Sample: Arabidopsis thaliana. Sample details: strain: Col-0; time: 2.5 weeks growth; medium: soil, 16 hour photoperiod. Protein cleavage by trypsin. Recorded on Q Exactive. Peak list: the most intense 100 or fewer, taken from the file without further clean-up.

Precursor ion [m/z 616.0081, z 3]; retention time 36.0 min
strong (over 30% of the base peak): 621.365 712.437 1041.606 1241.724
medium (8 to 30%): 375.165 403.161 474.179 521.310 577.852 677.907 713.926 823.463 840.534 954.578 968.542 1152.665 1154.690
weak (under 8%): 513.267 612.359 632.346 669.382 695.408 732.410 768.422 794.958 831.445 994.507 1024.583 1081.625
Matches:
  EAGYAISLSNKPLLDVR [0.99]
Molecular formula: C82H136N22O26; Monoisotopic mass: 1844.9996 Da; Mass error: +1.5 ppm; Explained intensity: 78%; Cleavages seen: 9 of 16; Residues the ladder does not order: E1-A2, Y4-A5, P12-R17
Fragment annotation:
| m/z | ion |
|---|---|
| 403.161 | b4-H2O |
| 521.310 | y9²⁺ |
| 577.852 | y10²⁺ |
| 612.359 | y11-H2O²⁺ |
| 621.365 | y11²⁺ |
| 677.907 | y12²⁺ |
| 695.408 | y6-NH3 |
| 712.437 | y6 |
| 794.958 | y14²⁺ |
| 823.463 | y15²⁺ |
| 840.534 | y7 |
| 954.578 | y8 |
| 1024.583 | y9-NH3 |
| 1041.606 | y9 |
| 1154.690 | y10 |
| 1241.724 | y11 |